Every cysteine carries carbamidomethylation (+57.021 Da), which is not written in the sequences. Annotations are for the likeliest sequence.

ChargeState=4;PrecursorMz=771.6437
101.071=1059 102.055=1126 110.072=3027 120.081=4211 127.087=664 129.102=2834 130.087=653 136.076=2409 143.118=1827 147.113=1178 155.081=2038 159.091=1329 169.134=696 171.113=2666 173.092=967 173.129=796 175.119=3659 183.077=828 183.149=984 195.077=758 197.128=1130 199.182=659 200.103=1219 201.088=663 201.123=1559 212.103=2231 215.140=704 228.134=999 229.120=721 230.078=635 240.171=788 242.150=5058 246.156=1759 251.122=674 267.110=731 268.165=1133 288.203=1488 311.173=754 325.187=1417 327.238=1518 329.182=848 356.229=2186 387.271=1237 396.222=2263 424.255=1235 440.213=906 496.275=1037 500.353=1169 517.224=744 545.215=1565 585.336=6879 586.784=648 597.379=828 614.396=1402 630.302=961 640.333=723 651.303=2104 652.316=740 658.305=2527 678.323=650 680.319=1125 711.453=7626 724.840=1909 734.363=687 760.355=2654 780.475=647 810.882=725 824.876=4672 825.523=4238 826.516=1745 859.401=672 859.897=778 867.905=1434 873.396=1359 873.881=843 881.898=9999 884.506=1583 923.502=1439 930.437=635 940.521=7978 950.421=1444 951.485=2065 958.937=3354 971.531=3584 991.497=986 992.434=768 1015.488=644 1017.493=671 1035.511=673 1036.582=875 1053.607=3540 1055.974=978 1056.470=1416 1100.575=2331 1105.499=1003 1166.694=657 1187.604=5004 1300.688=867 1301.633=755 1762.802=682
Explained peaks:
ion	m/z
y1 +R	175.119
y2 +I	288.203
y3 +V	387.271
y4 +L	500.353
y5 +N	614.396
y6 +P	711.453
y6²⁺	356.229
y8 +DN	940.521
y9 +I	1053.607
y10 +L	1166.694
b4	545.215
b5 +I	658.305
b8 +ITY	1035.511
b9²⁺ +H	586.784
b10²⁺ +E	651.303
b11²⁺ +F	724.840
b12²⁺ +A	760.355
b13²⁺ +E	824.876
b14 +N	1762.802
b14²⁺	881.898
b15²⁺ +P	930.437
b16²⁺ +G	958.937
b17²⁺ +L	1015.488
y5-NH3	597.379
y8-NH3	923.502
y9-NH3	1036.582
b8-H2O	1017.493
b14-NH3²⁺	873.396
b16-NH3²⁺	950.421
a2	251.122
a4	517.224
internal PG-CO	127.087
internal GL-CO	143.118
internal PG	155.081
internal GL	171.113
internal AE-CO	173.092
internal AE-H2O	183.077
internal IT-H2O	197.128
internal AE	201.088
internal ID-CO	201.123
internal NP	212.103
internal IT	215.140
internal NL	228.134
internal ID	229.120
internal DN	230.078
internal EH	267.110
internal PGL	268.165
internal PNL	325.187
internal PNLV	424.255
internal IDNP	440.213
internal PGLID	496.275
E immonium	102.055
H immonium	110.072
F immonium	120.081
Y immonium	136.076
Putative peptide: FMEHIITYHEFAENPGLIDNPNLVIR as its M+1 isotope
Assignment confidence: 0.90
Modifications: none
Calculated mass: 3081.5382 Da
Taxon: Homo sapiens
Precursor neutral mass: 3082.546 Da (M+1 peak)
Order taken from the database: F1-H4, I6-Y8, D19-N20

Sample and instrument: The sample was prepared from Homo sapiens. Conditions of this sample: material: liver tissue; method: LC-MS/MS, Q Exactive HF. Proteolysis was carried out with trypsin. Fragmentation method: HCD.